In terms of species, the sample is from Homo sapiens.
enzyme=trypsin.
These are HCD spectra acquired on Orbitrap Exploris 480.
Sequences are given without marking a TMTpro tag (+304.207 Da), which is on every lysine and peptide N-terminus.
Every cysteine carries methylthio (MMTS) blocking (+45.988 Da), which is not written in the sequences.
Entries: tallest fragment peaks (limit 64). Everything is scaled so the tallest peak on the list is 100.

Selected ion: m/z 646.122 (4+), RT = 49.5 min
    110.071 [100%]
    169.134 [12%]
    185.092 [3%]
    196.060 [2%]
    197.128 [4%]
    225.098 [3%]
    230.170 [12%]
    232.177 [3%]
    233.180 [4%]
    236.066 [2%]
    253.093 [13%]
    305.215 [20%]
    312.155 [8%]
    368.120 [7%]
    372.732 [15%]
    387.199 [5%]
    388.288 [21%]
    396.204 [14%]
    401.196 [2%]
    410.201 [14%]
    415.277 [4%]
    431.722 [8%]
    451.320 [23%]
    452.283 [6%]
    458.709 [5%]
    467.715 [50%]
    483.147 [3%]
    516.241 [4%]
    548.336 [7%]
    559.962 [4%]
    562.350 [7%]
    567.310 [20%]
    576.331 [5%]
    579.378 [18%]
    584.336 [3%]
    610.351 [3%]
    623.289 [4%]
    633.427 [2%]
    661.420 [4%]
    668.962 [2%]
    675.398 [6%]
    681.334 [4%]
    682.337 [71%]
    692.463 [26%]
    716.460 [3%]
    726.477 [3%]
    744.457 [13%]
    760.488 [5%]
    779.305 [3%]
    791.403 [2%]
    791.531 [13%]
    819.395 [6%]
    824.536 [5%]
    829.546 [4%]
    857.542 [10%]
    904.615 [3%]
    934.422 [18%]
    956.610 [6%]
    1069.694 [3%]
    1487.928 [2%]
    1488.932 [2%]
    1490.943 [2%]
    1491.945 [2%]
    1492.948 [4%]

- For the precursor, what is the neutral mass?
  The expression (m/z − 1.00728) × 4 evaluates to 2580.459 Da.

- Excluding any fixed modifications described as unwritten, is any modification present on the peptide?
  No, none.

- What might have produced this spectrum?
  #1 FDDHDPVDKIVLQK (confidence 0.99)

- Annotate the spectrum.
  immonium H	110.071
int. PV-CO	169.134
int. PV	197.128
int. DH-CO	225.098
int. DH	253.093
intact tag	305.215
int. DPV	312.155
int. DDH	368.120
b4-H2O^2+	401.196
b4^2+	410.201
y1	451.320
b1	452.283
b5-H2O^2+	458.709
b5^2+	467.715
int. DDHD	483.147
b6^2+	516.241
int. DK	548.336
b9^3+	559.962
y2-NH3	562.350
b2	567.310
y2	579.378
b8^2+	623.289
int. DKI	661.420
y6^2+	668.962
b3	682.337
y3	692.463
y7^2+	726.477
int. PVDK	744.457
int. VDKI	760.488
a4	791.403
y4	791.531
b4	819.395
y9^2+	824.536
int. PVDKI	857.542
y5	904.615
b5	934.422
int. PVDKIV	956.610

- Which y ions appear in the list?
  y1, y2, y3, y4, y5, y6, y7 and y9.

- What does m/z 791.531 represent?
  The peak at m/z 791.531 belongs to y4, i.e. the last 4 residues (VLQK), charge 1+.